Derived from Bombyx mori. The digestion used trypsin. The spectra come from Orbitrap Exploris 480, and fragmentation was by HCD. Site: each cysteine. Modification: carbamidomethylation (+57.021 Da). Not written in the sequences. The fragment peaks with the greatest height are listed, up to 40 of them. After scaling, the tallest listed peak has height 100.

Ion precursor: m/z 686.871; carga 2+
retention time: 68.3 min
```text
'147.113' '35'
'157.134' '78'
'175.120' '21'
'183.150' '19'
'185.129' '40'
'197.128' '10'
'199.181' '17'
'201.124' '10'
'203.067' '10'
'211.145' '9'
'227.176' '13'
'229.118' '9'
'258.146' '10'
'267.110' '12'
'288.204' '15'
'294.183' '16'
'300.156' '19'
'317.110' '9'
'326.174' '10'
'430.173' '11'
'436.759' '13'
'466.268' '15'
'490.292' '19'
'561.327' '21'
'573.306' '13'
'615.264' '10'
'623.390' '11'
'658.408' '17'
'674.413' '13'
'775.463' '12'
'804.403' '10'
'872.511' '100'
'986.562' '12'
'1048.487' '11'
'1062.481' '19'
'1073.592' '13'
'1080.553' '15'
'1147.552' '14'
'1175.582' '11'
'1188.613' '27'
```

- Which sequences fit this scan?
  ALN[Deamidated]SNPTLATIEK - 99%

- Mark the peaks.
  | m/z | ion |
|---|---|
| 872.511 | y8 |
| 157.134 | a2 |
| 185.129 | b2 |
| 147.113 | y1 |
| 1188.613 | y11 |
| 561.327 | y5 |
| 490.292 | y4 |
| 300.156 | b3 |
| 1080.553 | b11-NH3 |
| 674.413 | y6 |
| 436.759 | y8^2 |
| 1073.592 | y10 |
| 986.562 | y9 |
| 775.463 | y7 |
| 258.146 | y2-H2O |
| 201.124 | int(LN[Deamidated]-CO) |
| 203.067 | int(N[Deamidated]S) |
| 229.118 | int(LN[Deamidated]) |
| 317.110 | int(N[Deamidated]SN) |

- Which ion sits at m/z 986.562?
  The signal at m/z 986.562 is annotated y9: the last 9 residues (NPTLATIEK), charge 1+.

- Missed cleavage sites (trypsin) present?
  No.

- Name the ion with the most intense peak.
  You are looking at y8 at m/z 872.511, which corresponds to the last 8 residues (PTLATIEK), charge 1+.

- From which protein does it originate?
  Myosin light chain alkali (A0A8R2QXX4), residues 38 to 50 (not unique: other genes encoding it, 1).